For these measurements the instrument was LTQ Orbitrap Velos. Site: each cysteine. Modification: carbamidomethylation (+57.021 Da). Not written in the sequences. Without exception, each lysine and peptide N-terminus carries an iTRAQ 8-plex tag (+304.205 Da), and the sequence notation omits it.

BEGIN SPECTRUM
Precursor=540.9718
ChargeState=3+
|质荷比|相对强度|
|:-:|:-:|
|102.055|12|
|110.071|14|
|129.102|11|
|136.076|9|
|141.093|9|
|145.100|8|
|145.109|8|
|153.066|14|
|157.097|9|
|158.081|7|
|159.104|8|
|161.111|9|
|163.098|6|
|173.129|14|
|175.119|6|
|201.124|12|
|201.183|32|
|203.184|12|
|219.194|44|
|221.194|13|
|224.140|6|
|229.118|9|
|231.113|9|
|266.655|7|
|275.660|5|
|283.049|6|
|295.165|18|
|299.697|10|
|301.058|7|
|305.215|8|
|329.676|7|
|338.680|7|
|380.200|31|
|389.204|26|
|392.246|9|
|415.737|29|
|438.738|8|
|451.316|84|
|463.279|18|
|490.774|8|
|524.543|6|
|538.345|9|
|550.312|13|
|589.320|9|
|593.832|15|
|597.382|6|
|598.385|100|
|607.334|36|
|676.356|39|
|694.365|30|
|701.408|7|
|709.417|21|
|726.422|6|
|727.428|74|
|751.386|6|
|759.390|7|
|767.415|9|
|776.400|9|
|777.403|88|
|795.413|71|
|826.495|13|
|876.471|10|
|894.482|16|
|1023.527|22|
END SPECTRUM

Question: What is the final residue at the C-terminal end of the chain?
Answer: That is lysine (K).

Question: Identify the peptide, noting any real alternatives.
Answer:
* SASGSTVEFK (99%)

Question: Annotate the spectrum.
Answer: imm. E (102.055), TV-CO internal (173.129), TV internal (201.124), VE internal (229.118), y2(2+) (299.697), intact tag (305.215), b1 (392.246), y1 (451.316), b2 (463.279), b3 (550.312), b4-H2O (589.320), y2 (598.385), b4 (607.334), b5-H2O (676.356), b5 (694.365), y3-H2O (709.417), y3 (727.428), a6 (767.415), b6-H2O (777.403), b6 (795.413), y4 (826.495), b7-H2O (876.471), b7 (894.482), b8 (1023.527)

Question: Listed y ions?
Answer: y1, y2, y3 and y4.

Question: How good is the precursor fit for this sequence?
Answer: The error is -2.7 ppm relative to the theoretical m/z of 540.9733.

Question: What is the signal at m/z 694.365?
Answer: The signal at m/z 694.365 is annotated b5: the first 5 residues (SASGS), charge 1+.